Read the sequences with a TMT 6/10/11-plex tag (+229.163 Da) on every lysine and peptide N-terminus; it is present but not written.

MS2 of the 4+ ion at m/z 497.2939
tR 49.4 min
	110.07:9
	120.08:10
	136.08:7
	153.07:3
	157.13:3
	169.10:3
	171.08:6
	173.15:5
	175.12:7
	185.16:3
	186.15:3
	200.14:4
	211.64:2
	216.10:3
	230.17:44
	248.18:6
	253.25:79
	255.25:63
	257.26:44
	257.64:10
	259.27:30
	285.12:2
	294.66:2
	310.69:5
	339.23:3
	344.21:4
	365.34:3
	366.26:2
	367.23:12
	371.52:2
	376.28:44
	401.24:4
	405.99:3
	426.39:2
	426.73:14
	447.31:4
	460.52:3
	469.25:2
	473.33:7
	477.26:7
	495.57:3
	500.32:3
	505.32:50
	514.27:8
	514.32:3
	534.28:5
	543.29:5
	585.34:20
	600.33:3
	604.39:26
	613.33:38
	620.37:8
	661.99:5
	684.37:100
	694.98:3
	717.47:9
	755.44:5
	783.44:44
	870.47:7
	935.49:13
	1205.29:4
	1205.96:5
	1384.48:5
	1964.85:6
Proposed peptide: HM[Oxidation]VAVSTNLALVEK
Conf.: 99%
Molecular formula: C82[13C]8H154N20[15N]2O25S | Precursor mass error: +4.0 ppm | Intensity explained: 56% | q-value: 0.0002 | Protein match: Glucose-6-phosphate isomerase (KIW84_011990, A0A9D5BGD5) | Species: Pisum sativum | Neutral mass: 1985.146 Da
Fragment matches:
y1 376.28
y2 505.32
y3 604.39
y4 717.47
y11⁴⁺ 344.21
b1 367.23
b2 514.27
b2²⁺ 257.64
b3 613.33
b4 684.37
b5 783.44
b6 870.47
b8²⁺ 543.29
b4-CH4SO 620.37
b6-H2O²⁺ 426.73
b7-H2O²⁺ 477.26
b8-H2O²⁺ 534.28
a1 339.23
a3 585.34
a5 755.44
int. TN 216.10
imm. H 110.07
whole tag 230.17

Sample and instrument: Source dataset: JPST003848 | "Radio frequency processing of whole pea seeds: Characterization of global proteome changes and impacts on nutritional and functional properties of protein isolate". Sample source (organism): Lathyrus oleraceus subsp. oleraceus. The sample: material: seed protein isolate. Digestion of the proteins employed trypsin. Mass spectrometer used: Q Exactive.